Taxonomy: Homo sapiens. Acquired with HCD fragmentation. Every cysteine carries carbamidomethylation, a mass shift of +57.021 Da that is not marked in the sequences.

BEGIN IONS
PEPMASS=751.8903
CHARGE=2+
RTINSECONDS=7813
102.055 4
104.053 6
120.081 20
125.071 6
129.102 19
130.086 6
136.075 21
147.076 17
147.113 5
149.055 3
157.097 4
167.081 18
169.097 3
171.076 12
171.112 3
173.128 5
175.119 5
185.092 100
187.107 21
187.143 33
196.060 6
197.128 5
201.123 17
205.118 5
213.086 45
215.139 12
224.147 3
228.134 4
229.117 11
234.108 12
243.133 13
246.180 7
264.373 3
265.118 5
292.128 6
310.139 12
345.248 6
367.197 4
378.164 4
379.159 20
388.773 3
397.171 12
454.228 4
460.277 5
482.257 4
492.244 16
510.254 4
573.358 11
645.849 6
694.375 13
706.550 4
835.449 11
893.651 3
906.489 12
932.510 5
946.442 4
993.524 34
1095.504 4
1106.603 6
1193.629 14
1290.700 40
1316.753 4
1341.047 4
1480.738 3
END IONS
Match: DPPSISAFDLDVVK
Assignment confidence: high, 99%
Monoisotopic mass: 1501.7664 Da | Cleavages seen: 12 of 13 | From protein: Splicing factor 3A subunit 1 (SF3A1, Q15459) | Location: 155-168 | Taxon: Homo sapiens | Precursor neutral mass: 1501.766 Da | Residues the ladder does not order: F8-D9
Annotated peaks: 185.092 is a_2; 213.086 is b_2; 1290.700 is y_12; 993.524 is y_9; 120.081 is imm. F; 379.159 is b_4-H2O; 129.102 is y_1-H2O; 201.123 is int(SI); 492.244 is b_5-H2O; 1193.629 is y_11; 694.375 is y_13^2; 397.171 is b_4; 906.489 is y_8; 310.139 is b_3; 573.358 is y_5; 229.117 is int(DL); 835.449 is y_7; 246.180 is y_2; 645.849 is y_12^2; 345.248 is y_3; 1106.603 is y_10; 130.086 is y_1-NH3; 292.128 is b_3-H2O; 147.113 is y_1; 460.277 is y_4; 173.128 is int(SI-CO); 510.254 is b_5; 482.257 is a_5